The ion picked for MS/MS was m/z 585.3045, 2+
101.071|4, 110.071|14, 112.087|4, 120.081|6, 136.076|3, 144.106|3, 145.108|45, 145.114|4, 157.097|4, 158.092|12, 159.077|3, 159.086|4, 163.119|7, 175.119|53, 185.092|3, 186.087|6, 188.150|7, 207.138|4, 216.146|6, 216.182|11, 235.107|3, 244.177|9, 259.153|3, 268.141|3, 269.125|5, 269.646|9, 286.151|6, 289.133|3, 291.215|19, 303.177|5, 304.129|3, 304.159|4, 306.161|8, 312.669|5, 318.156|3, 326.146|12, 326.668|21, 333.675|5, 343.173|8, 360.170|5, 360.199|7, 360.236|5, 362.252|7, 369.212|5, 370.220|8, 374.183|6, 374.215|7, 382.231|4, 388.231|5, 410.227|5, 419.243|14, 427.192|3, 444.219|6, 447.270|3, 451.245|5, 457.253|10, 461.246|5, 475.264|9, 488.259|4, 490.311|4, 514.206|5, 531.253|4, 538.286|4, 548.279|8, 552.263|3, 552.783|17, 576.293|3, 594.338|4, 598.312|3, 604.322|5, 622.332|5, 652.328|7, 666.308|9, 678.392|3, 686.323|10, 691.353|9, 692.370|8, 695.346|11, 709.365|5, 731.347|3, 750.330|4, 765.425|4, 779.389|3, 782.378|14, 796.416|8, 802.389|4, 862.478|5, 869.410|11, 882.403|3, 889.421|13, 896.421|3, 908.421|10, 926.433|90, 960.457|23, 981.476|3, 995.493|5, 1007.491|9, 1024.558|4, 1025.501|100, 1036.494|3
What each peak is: {"175.119": "y1", "303.177": "y2", "360.199": "y3", "461.246": "y4", "548.279": "y5", "695.346": "y6", "782.378": "y7", "869.410": "y8", "926.433": "y9", "244.177": "b1", "388.231": "b3", "475.264": "b4", "622.332": "b5", "709.365": "b6", "995.493": "b9", "158.092": "y1-NH3", "286.151": "y2-NH3", "343.173": "y3-NH3", "444.219": "y4-NH3", "531.253": "y5-NH3", "908.421": "y9-H2O", "370.220": "b3-H2O", "457.253": "b4-H2O", "604.322": "b5-H2O", "691.353": "b6-H2O", "216.182": "a1", "360.236": "a3", "447.270": "a4", "594.338": "a5", "101.071": "Q immonium", "112.087": "R-NH3 immonium", "120.081": "F immonium", "145.108": "whole tag"}
Leading candidate: [iTRAQ4plex]-VGSSFSTGQR
Posterior probability: 99%
Formula: C46[13C]3H80N15[15N]O17
Monoisotopic mass: 1168.5958 Da
Precursor error: -1.2 ppm
Matched intensity: 44%
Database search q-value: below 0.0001
Neutral mass: 1168.594 Da

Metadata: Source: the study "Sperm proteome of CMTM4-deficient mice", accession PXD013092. Sampled organism(s): Mus musculus. Experimental condition: material: sperm; itraq mix: Cmtm4 knockout and wild type. Digestion enzyme: trypsin. What were the spectra measured on? Q Exactive.